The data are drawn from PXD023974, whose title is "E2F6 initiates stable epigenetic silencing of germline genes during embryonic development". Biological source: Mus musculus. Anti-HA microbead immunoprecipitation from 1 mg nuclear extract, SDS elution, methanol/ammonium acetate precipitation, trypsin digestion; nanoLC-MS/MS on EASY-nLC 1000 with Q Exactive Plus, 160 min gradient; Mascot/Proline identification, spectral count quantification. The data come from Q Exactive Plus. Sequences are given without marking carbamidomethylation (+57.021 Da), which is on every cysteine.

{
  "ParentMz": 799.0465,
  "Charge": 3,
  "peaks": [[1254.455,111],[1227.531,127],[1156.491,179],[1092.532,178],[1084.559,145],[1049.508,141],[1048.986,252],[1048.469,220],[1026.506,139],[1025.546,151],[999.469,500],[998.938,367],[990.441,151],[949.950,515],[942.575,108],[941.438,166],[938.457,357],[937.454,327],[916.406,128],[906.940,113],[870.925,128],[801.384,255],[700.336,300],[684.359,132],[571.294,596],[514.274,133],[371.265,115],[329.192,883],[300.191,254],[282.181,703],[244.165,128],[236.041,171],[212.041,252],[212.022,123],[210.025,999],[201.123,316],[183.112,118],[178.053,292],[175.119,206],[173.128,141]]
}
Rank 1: ISVVSATKGVQAGNS[+79.9663]DTEGGQPGR, probability 0.99
Molecular formula: C94H160N31O40P; Error: +0.0 ppm; Intensity explained: 57%; Cleavages seen: 10 of 23; Protein: Apoptotic chromatin condensation inducer in the nucleus (Acin1, Q9JIX8); Order not fixed by the main ion series: I1-S2, S5-S15, G20-Q21, P22-G23
Annotation:
a2	173.128
y1	175.119
b2-H2O	183.112
b2	201.123
b3-H2O	282.181
b3	300.191
y3	329.192
y5	514.274
y6	571.294
y7	700.336
y8	801.384
y9	916.406
b19²⁺	941.438
y20-H3PO4²⁺	949.950
y20²⁺	998.938
y21²⁺	1048.469
y21²⁺ 13C	1048.986
y23-H3PO4²⁺	1092.532
y12-H3PO4	1156.491
y13-H3PO4	1227.531